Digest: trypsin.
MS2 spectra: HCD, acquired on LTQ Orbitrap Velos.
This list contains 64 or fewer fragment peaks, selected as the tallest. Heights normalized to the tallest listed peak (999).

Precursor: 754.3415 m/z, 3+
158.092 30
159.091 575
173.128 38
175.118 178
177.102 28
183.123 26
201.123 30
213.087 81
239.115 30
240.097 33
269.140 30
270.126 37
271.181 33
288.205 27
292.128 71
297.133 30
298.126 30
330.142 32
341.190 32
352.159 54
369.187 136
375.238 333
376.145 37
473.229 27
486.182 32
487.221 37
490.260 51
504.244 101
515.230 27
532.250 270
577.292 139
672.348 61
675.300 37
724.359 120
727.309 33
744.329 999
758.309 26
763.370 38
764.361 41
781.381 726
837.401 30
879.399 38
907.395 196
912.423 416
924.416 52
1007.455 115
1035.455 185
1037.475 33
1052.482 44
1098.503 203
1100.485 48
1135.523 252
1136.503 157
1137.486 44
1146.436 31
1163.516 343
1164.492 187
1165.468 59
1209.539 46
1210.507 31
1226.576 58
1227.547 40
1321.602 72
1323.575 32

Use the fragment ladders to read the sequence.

Precursor neutral mass is 2260.003 Da (m/z 754.3415, charge state 3+).

The y series is read from the C-terminus and starts from water plus a proton (19.018):
y1 175.118: +156.100 = R
y2 288.205: +113.087 = L/I
y3 375.238: +87.033 = S
y4 490.260: +115.022 = D
y5 577.292: +87.032 = S
y6 724.359: +147.067 = F
y7 781.381: +57.022 = G
y8 912.423: +131.042 = M
y9 1098.503: +186.080 = W
Gap between the last y ion and the whole peptide (MH+): 1162.51 = a stretch that the mass alone does not identify

b series, read from the N-terminus, starting from a proton (1.007):
b1 183.123: +182.116 = R with the terminal +26.02
b? 369.187: +186.064 = a gap that could be W, or A + D, or E + G
b? 532.250: +163.063 = Y
b? 744.329: +212.079 = a gap that could be D + P
b? 907.395: +163.066 = Y
b? 1035.455: +128.060 = Q
b? 1163.516: +128.061 = Q

That gives [+26.0157]-R<186.064>Y<212.079>YQQWMGFSDSLR; these steps do not settle the rest. I and L are not distinguished.

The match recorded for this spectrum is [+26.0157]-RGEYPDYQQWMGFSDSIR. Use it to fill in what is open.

GE accounts for the 186.064 gap (calc. 186.064).
PD accounts for the 212.079 gap (calc. 212.080).
The whole peptide comes to 2260.001 Da, against 2260.003 measured.

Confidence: 0.90
Fragment ions:
mz,ion
158.092,y1-NH3
159.091,Imm-W
173.128,int SI-CO
175.118,y1
183.123,b1
201.123,int SI
213.087,int PD
288.205,y2
292.128,int YQ
341.190,a3
352.159,b3-NH3
369.187,b3
375.238,y3
473.229,y4-NH3
490.260,y4
515.230,b4-NH3
532.250,b4
577.292,y5
675.300,b10^2+
724.359,y6
727.309,b6-NH3
744.329,b6
763.370,y7-H2O
764.361,y7-NH3
781.381,y7
879.399,a7
907.395,b7
912.423,y8
1007.455,a8
1035.455,b8
1098.503,y9
1163.516,b9
1209.539,y10-NH3